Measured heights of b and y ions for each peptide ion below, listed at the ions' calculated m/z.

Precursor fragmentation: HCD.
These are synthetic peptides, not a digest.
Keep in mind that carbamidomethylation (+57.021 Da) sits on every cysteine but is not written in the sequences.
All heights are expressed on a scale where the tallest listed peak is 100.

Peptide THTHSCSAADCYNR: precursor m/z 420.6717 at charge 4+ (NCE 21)
peak_mz:175.119 h:11 label:y1
peak_mz:226.616 h:8 label:y3++
peak_mz:239.114 h:8 label:b2
peak_mz:289.162 h:89 label:y2
peak_mz:306.632 h:14 label:y4++
peak_mz:356.810 h:2 label:b10+++
peak_mz:362.645 h:3 label:b6++
peak_mz:364.145 h:4 label:y5++
peak_mz:406.161 h:18 label:b7++
peak_mz:441.680 h:55 label:b8++
peak_mz:452.225 h:92 label:y3
peak_mz:477.198 h:56 label:b9++
peak_mz:478.698 h:1 label:y8++
peak_mz:534.712 h:100 label:b10++
peak_mz:612.256 h:22 label:y4
peak_mz:614.727 h:14 label:b11++
peak_mz:724.283 h:2 label:b6
peak_mz:727.283 h:7 label:y5
peak_mz:811.315 h:2 label:b7
peak_mz:882.352 h:4 label:b8
peak_mz:1068.416 h:6 label:b10

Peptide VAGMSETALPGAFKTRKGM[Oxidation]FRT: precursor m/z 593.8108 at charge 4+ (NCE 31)
peak_mz:120.066 h:15 label:y1
peak_mz:171.113 h:18 label:b2
peak_mz:228.134 h:16 label:b3
peak_mz:504.942 h:24 label:y13+++
peak_mz:542.636 h:5 label:y14+++
peak_mz:599.998 h:8 label:y16+++
peak_mz:672.023 h:11 label:y18+++
peak_mz:708.382 h:9 label:y12++
peak_mz:734.710 h:10 label:y20+++
peak_mz:747.334 h:3 label:b8
peak_mz:756.909 h:100 label:y13++
peak_mz:813.451 h:17 label:y14++
peak_mz:848.969 h:16 label:y15++
peak_mz:899.493 h:20 label:y16++
peak_mz:964.015 h:4 label:y17++
peak_mz:1007.531 h:9 label:y18++

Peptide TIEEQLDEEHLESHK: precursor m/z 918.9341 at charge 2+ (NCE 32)
peak_mz:147.113 h:9 label:y1
peak_mz:215.139 h:76 label:b2
peak_mz:284.172 h:19 label:y2
peak_mz:344.182 h:40 label:b3
peak_mz:371.204 h:38 label:y3
peak_mz:473.224 h:21 label:b4
peak_mz:500.246 h:39 label:y4
peak_mz:504.741 h:3 label:y8++
peak_mz:562.254 h:3 label:y9++
peak_mz:601.283 h:12 label:b5
peak_mz:613.330 h:35 label:y5
peak_mz:618.796 h:7 label:y10++
peak_mz:682.826 h:8 label:y11++
peak_mz:714.367 h:8 label:b6
peak_mz:747.347 h:15 label:y12++
peak_mz:750.389 h:47 label:y6
peak_mz:811.868 h:50 label:y13++
peak_mz:829.394 h:4 label:b7
peak_mz:845.881 h:3 label:b14++
peak_mz:868.410 h:5 label:y14++
peak_mz:879.432 h:28 label:y7
peak_mz:958.436 h:3 label:b8
peak_mz:1008.474 h:37 label:y8
peak_mz:1087.479 h:8 label:b9
peak_mz:1123.501 h:100 label:y9
peak_mz:1224.538 h:12 label:b10
peak_mz:1236.585 h:79 label:y10
peak_mz:1337.622 h:9 label:b11
peak_mz:1364.644 h:22 label:y11
peak_mz:1466.665 h:13 label:b12
peak_mz:1493.687 h:28 label:y12
peak_mz:1553.697 h:4 label:b13
peak_mz:1622.729 h:37 label:y13
peak_mz:1735.813 h:2 label:y14

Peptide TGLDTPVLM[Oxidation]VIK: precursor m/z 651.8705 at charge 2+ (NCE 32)
peak_mz:147.113 h:23 label:y1
peak_mz:159.076 h:31 label:b2
peak_mz:260.197 h:17 label:y2
peak_mz:272.160 h:18 label:b3
peak_mz:359.265 h:14 label:y3
peak_mz:387.187 h:34 label:b4
peak_mz:408.257 h:16 label:y7++
peak_mz:458.780 h:4 label:y8++
peak_mz:488.235 h:12 label:b5
peak_mz:506.301 h:17 label:y4
peak_mz:619.385 h:20 label:y5
peak_mz:684.356 h:2 label:b7
peak_mz:718.453 h:9 label:y6
peak_mz:815.506 h:100 label:y7
peak_mz:944.476 h:3 label:b9
peak_mz:1031.581 h:28 label:y9

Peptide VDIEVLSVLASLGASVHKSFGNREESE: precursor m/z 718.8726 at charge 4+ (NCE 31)
peak_mz:148.060 h:3 label:y1
peak_mz:215.103 h:23 label:b2
peak_mz:328.187 h:11 label:b3
peak_mz:457.229 h:23 label:b4
peak_mz:526.250 h:4 label:y14+++
peak_mz:556.298 h:8 label:b5
peak_mz:660.302 h:11 label:y11++
peak_mz:669.382 h:4 label:b6
peak_mz:706.359 h:2 label:y20+++
peak_mz:709.837 h:5 label:y12++
peak_mz:735.370 h:3 label:y21+++
peak_mz:753.353 h:13 label:y13++
peak_mz:756.414 h:4 label:b7
peak_mz:763.322 h:2 label:y6
peak_mz:773.064 h:2 label:y22+++
peak_mz:788.871 h:18 label:y14++
peak_mz:817.382 h:100 label:y15++
peak_mz:820.343 h:6 label:y7
peak_mz:855.482 h:6 label:b8
peak_mz:873.924 h:27 label:y16++
peak_mz:917.440 h:64 label:y17++
peak_mz:952.958 h:71 label:y18++
peak_mz:967.412 h:6 label:y8
peak_mz:1009.500 h:55 label:y19++
peak_mz:1054.444 h:20 label:y9
peak_mz:1059.035 h:18 label:y20++
peak_mz:1102.551 h:33 label:y21++
peak_mz:1159.093 h:17 label:y22++
peak_mz:1182.539 h:11 label:y10
peak_mz:1208.627 h:5 label:y23++
peak_mz:1319.597 h:11 label:y11
peak_mz:1576.735 h:2 label:y14

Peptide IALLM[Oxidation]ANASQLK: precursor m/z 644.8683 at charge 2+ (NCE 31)
peak_mz:147.113 h:61 label:y1
peak_mz:185.128 h:100 label:b2
peak_mz:260.197 h:30 label:y2
peak_mz:298.213 h:83 label:b3
peak_mz:439.724 h:13 label:y8++
peak_mz:496.266 h:26 label:y9++
peak_mz:546.325 h:14 label:y5
peak_mz:552.808 h:20 label:y10++
peak_mz:660.367 h:36 label:y6
peak_mz:731.405 h:66 label:y7
peak_mz:814.449 h:28 label:b8
peak_mz:878.440 h:85 label:y8
peak_mz:991.524 h:41 label:y9
peak_mz:1029.540 h:29 label:b10
peak_mz:1104.608 h:18 label:y10

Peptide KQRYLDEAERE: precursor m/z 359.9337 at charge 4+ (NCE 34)
peak_mz:148.060 h:25 label:y1
peak_mz:252.624 h:1 label:y4++
peak_mz:257.161 h:1 label:b2
peak_mz:288.666 h:4 label:b4++
peak_mz:304.162 h:49 label:y2
peak_mz:345.208 h:11 label:b5++
peak_mz:402.722 h:100 label:b6++
peak_mz:413.262 h:2 label:b3
peak_mz:431.201 h:1 label:y7++
peak_mz:433.204 h:48 label:y3
peak_mz:467.243 h:7 label:b7++
peak_mz:504.241 h:10 label:y4
peak_mz:576.325 h:2 label:b4
peak_mz:689.409 h:5 label:b5
peak_mz:804.436 h:3 label:b6

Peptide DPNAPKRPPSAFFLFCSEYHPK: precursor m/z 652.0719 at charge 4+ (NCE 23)
peak_mz:147.113 h:5 label:y1
peak_mz:244.166 h:20 label:y2
peak_mz:380.685 h:7 label:y6++
peak_mz:381.224 h:4 label:y3
peak_mz:398.167 h:6 label:b4
peak_mz:460.700 h:15 label:y7++
peak_mz:534.234 h:13 label:y8++
peak_mz:544.288 h:16 label:y4
peak_mz:562.631 h:5 label:b15+++
peak_mz:623.315 h:87 label:b6
peak_mz:639.833 h:14 label:b12++
peak_mz:673.330 h:12 label:y5
peak_mz:704.356 h:4 label:y17+++
peak_mz:713.367 h:51 label:b13++
peak_mz:736.707 h:10 label:y18+++
peak_mz:760.362 h:47 label:y6
peak_mz:769.909 h:100 label:b14++
peak_mz:788.041 h:24 label:b20+++
peak_mz:798.400 h:7 label:y20+++
peak_mz:843.444 h:61 label:b15++
peak_mz:920.393 h:30 label:y7
peak_mz:923.459 h:6 label:b16++
peak_mz:1031.496 h:5 label:b18++
peak_mz:1067.462 h:11 label:y8

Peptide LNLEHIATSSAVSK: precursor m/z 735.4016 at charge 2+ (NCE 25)
peak_mz:147.113 h:16 label:y1
peak_mz:228.134 h:42 label:b2
peak_mz:234.145 h:60 label:y2
peak_mz:333.213 h:13 label:y3
peak_mz:341.218 h:22 label:b3
peak_mz:404.250 h:5 label:y4
peak_mz:470.261 h:17 label:b4
peak_mz:491.282 h:7 label:y5
peak_mz:500.775 h:39 label:y10++
peak_mz:533.780 h:2 label:b10++
peak_mz:565.296 h:18 label:y11++
peak_mz:569.299 h:5 label:b11++
peak_mz:578.314 h:14 label:y6
peak_mz:607.320 h:46 label:b5
peak_mz:618.833 h:3 label:b12++
peak_mz:621.838 h:55 label:y12++
peak_mz:662.349 h:6 label:b13++
peak_mz:678.859 h:30 label:y13++
peak_mz:679.362 h:50 label:y7
peak_mz:720.404 h:62 label:b6
peak_mz:750.399 h:100 label:y8
peak_mz:791.441 h:22 label:b7
peak_mz:863.483 h:47 label:y9
peak_mz:892.489 h:8 label:b8
peak_mz:979.521 h:3 label:b9
peak_mz:1000.542 h:57 label:y10
peak_mz:1066.553 h:2 label:b10
peak_mz:1129.585 h:21 label:y11
peak_mz:1137.590 h:11 label:b11
peak_mz:1236.658 h:29 label:b12
peak_mz:1242.669 h:7 label:y12
peak_mz:1323.690 h:8 label:b13